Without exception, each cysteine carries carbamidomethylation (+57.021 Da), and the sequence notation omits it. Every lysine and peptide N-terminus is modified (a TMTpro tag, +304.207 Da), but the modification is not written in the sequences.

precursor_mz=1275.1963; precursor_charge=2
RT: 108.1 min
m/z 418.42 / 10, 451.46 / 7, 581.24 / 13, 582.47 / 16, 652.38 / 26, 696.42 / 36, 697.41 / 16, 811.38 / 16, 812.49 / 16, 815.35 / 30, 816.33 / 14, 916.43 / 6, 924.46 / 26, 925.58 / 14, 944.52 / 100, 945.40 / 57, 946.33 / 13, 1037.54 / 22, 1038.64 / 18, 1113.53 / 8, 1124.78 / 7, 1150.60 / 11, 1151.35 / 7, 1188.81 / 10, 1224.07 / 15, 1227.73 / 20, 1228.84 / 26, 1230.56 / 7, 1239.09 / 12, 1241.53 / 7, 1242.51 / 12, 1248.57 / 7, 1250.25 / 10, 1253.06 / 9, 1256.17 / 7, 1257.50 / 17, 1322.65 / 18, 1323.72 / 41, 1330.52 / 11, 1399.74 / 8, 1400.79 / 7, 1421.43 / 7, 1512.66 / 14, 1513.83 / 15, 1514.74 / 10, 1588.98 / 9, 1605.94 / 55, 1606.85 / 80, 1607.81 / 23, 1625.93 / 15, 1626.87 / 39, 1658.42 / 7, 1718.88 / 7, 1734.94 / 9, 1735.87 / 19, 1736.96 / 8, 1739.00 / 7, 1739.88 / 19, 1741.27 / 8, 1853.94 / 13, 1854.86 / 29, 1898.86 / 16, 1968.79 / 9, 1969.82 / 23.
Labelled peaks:
* 451.46 = y(1) +K
* 582.47 = y(2) +M
* 696.42 = y(3) +N
* 811.38 = y(4) +D
* 924.46 = y(5) +L
* 1037.54 = y(6) +L
* 1150.60 = y(7) +L
* 1322.65 = y(9) +TA
* 1605.94 = y(12) +PAD
* 1734.94 = y(13) +E
* 418.42 = b(1) +L
* 581.24 = b(2) +Y
* 652.38 = b(3) +A
* 815.35 = b(4) +Y
* 944.52 = b(5) +E
* 1227.73 = b(8) +PAD
* 1399.74 = b(10) +TA
* 1512.66 = b(11) +L
* 1625.93 = b(12) +L
* 1739.00 = b(13) +L
* 1853.94 = b(14) +D
* 916.43 = a(5)
* 697.41 = y(3) 13C
* 816.33 = b(4) 13C
* 925.58 = y(5) 13C
* 945.40 = b(5) 13C
* 1038.64 = y(6) 13C
* 1400.79 = b(10) 13C
* 1513.83 = b(11) 13C
Shortlist:
  LYAYEPADTALLLDNMK | 0.99
Mods: only the fixed ones | Formula: C104[13C]14H187N21[15N]4O34S | Mass error: +1.4 ppm | Explained intensity: 53% | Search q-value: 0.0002 | Taxon: Homo sapiens | Neutral mass: 2548.378 Da | Stretches of unproven order: P6-D8, T9-A10

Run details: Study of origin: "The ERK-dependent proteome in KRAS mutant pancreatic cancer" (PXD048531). The sample under study is from Homo sapiens. Sample details: material: cultured cells; health: pancreatic ductal adenocarcinoma (KRAS mutant); extract: total peptides (global proteome); multiplexed conditions: SCH772984 1 uM vs vehicle (DMSO), 1 h and 24 h; fraction: 8. The proteins were cleaved with trypsin. Instrument: Orbitrap Fusion Lumos; fragmentation: CID. The fragment scans are low resolution (about ±0.5 m/z).